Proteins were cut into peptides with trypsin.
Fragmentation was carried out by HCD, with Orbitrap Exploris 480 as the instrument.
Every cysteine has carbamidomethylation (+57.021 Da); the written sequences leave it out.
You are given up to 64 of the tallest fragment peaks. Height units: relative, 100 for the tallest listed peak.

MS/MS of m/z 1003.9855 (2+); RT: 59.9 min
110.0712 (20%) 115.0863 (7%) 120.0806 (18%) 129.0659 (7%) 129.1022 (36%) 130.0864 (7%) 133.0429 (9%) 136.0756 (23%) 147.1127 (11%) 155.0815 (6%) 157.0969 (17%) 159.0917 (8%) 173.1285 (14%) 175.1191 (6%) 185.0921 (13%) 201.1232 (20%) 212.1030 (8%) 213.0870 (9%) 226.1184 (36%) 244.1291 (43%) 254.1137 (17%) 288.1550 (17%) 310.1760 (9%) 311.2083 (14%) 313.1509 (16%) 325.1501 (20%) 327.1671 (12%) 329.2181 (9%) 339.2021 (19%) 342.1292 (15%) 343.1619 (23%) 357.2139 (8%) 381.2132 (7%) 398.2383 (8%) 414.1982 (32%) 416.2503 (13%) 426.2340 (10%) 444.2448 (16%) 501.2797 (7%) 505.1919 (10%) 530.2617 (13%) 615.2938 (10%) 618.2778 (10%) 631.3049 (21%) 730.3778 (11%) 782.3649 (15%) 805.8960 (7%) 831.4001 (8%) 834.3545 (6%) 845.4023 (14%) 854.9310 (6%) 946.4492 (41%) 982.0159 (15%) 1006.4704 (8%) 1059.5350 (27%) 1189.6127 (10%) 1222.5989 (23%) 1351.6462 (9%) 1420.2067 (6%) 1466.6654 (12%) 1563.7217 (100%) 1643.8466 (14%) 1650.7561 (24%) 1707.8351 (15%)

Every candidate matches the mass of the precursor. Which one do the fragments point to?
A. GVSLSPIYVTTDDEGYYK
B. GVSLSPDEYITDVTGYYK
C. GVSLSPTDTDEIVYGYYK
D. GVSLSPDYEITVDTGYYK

B - GVSLSPDEYITDVTGYYK.

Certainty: 0.99
Fragment assignments: 129.1022 (a2), 130.0864 (y1-NH3), 136.0756 (Y immonium), 147.1127 (y1), 157.0969 (b2), 173.1285 (int SL-CO), 185.0921 (int SP), 201.1232 (int SL), 213.0870 (int PD), 226.1184 (b3-H2O), 244.1291 (b3), 288.1550 (int SLS), 310.1760 (y2), 329.2181 (a4), 339.2021 (b4-H2O), 342.1292 (int PDE), 357.2139 (b4), 416.2503 (a5), 426.2340 (b5-H2O), 444.2448 (b5), 505.1919 (int PDEY), 530.2617 (y4), 618.2778 (int PDEYI), 631.3049 (y5), 730.3778 (y6), 782.3649 (y13++), 845.4023 (y7), 946.4492 (y8), 1059.5350 (y9), 1222.5989 (y10), 1351.6462 (y11), 1466.6654 (y12), 1563.7217 (y13), 1650.7561 (y14)